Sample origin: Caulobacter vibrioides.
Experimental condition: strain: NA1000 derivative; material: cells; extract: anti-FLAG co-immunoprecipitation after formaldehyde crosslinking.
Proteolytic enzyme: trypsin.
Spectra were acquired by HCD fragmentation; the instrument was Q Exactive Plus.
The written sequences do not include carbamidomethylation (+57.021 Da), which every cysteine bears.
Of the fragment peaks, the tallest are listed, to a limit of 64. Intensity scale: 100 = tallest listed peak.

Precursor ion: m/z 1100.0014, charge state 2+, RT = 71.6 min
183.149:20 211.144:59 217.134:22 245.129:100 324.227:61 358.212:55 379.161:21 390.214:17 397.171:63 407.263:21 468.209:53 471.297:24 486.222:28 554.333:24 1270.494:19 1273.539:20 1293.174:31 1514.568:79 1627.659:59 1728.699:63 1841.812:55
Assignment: FPILTIEDGMAEDDFDGWK
Estimated probability: 0.90
Close rivals: none
Calculated monoisotopic mass: 2197.9878 Da | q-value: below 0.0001 | Taxon: Caulobacter vibrioides | Stretches of unproven order: F1-P2, E7-D8, G9-D16, G17-K19
Fragment ions:
b2: 245.129
y13: 1514.568
y15: 1728.699
internal-PIL: 324.227
y14: 1627.659
internal-PI: 211.144
b3: 358.212
y16: 1841.812
b5-H2O: 554.333
b4: 471.297
a2: 217.134
internal-PI-CO: 183.149
y11: 1270.494
y3: 390.214